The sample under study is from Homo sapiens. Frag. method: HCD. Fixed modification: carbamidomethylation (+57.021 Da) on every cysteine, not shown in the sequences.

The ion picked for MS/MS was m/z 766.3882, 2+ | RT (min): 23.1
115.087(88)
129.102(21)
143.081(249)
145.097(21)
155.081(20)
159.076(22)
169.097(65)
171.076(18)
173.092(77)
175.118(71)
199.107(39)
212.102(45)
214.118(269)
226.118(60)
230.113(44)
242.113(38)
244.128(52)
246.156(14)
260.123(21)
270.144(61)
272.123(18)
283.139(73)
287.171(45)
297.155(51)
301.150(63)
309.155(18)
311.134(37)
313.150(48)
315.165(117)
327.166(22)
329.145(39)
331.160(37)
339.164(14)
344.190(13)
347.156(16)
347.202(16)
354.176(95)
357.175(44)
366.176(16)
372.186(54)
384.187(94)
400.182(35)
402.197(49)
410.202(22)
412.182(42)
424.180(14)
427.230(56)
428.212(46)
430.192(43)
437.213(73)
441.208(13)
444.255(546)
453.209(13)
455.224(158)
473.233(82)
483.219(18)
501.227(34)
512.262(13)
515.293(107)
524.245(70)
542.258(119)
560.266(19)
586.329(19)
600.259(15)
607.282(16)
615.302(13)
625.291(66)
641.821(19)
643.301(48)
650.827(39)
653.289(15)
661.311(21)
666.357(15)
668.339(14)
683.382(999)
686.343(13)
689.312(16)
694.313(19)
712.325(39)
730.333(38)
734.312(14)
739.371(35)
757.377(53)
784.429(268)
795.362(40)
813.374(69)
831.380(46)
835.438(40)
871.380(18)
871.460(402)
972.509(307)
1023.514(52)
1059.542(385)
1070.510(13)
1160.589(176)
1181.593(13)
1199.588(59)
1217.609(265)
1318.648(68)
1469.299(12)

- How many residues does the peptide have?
  17 amino acid residues.

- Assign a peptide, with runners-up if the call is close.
  AAATGTSTSTPAAPTAR
Certainty: high, 99%
Other candidates: n/a

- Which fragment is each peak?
  175.118 y1
246.156 y2
347.202 y3
444.255 y4
515.293 y5
586.329 y6
683.382 y7
784.429 y8
871.460 y9
972.509 y10
1059.542 y11
1160.589 y12
1217.609 y13
1318.648 y14
143.081 b2
214.118 b3
315.165 b4
372.186 b5
473.233 b6
560.266 b7
661.311 b8
427.230 y4-17
666.357 y7-17
1199.588 y13-18
650.827 y14-18^2+
686.343 y15-18^2+
297.155 b4-18
354.176 b5-18
455.224 b6-18
542.258 b7-18
643.301 b8-18
730.333 b9-18
831.380 b10-18
1070.510 b13-18
115.087 a2
287.171 a4
344.190 a5
757.377 parent-18^2+
145.097 int. AT-28
155.081 int. AT-18
159.076 int. TG
169.097 int. PA
173.092 int. AT
199.107 int. TP
212.102 int. ATG-18
226.118 int. AAT-18
230.113 int. ATG
242.113 int. TGT-18
244.128 int. AAT
260.123 int. TGT
270.144 int. TPA
301.150 int. AATG
331.160 int. ATGT
347.156 int. TGTS
357.175 int. STPA

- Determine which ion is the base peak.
  mz=683.382; ion=y7; description=the last 7 residues (PAAPTAR), charge 1+

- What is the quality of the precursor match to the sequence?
  The m/z should be 766.3892 in theory, so the error is -1.3 ppm.

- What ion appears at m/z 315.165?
  The identity of the m/z 315.165 peak is b4: the first 4 residues (AAAT), charge 1+.